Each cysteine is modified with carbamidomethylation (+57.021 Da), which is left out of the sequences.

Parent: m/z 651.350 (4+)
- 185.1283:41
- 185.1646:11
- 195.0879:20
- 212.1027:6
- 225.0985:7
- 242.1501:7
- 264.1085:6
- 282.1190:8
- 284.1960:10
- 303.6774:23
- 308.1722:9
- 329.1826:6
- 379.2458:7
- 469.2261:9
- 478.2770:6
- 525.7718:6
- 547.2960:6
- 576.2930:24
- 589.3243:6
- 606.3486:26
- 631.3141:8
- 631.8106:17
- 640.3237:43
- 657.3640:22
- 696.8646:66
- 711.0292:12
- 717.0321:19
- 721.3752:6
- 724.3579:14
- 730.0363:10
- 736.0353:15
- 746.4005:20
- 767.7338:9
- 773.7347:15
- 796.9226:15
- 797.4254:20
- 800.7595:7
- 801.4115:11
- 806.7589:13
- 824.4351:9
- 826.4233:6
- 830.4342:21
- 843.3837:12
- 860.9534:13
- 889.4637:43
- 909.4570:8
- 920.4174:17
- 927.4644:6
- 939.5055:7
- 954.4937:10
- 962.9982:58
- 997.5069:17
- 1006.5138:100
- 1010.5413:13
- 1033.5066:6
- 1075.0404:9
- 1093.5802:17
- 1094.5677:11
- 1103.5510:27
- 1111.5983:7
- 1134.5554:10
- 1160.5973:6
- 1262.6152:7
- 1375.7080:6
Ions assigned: 606.3486 = y4 | 303.6774 = y4^2 | 721.3752 = y5 | 469.2261 = y7^2 | 525.7718 = y8^2 | 576.2930 = y9^2 | 640.3237 = y10^2 | 696.8646 = y11^2 | 746.4005 = y12^2 | 796.9226 = y13^2 | 860.9534 = y15^2 | 889.4637 = y16^2 | 962.9982 = y17^2 | 1006.5138 = y18^2 | 1075.0404 = y19^2 | 717.0321 = y19^3 | 1103.5510 = y20^2 | 736.0353 = y20^3 | 773.7347 = y21^3 | 806.7589 = y22^3 | 830.4342 = y23^3 | 185.1283 = b2 | 284.1960 = b3 | 939.5055 = b10 | 1010.5413 = b11 | 1111.5983 = b12 | 589.3243 = y4-NH3 | 920.4174 = y7-NH3 | 1033.5066 = y8-NH3 | 1134.5554 = y9-NH3 | 1262.6152 = y10-NH3 | 631.3141 = y10-H2O^2 | 631.8106 = y10-NH3^2 | 1375.7080 = y11-NH3 | 954.4937 = y17-NH3^2 | 997.5069 = y18-H2O^2 | 1093.5802 = b12-H2O | 547.2960 = b12-H2O^2 | 195.0879 = internal-GH | 225.0985 = internal-HS | 242.1501 = internal-IQ | 264.1085 = internal-GHS-H2O | 282.1190 = internal-GHS | 308.1722 = internal-IGH | 329.1826 = internal-GATV | 797.4254 = y13^2 isotope
Match: IAVIGHSFGGATVIQTLSEDQRFR (99%)
Molecular formula: C115H184N34O35
Explained intensity: 83%
Bond coverage: 19 of 23
Protein match: Platelet-activating factor acetylhydrolase (PLA2G7, Q13093)
Location: 267-290
Species: Homo sapiens
Measured neutral mass: 2601.371 Da
Order taken from the database: S18-E19, Q21-R24

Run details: In terms of species, the sample is from Homo sapiens. Sample details: material: extracellular vesicles from monocyte-derived macrophages. The digestion used trypsin. Which fragmentation method? HCD.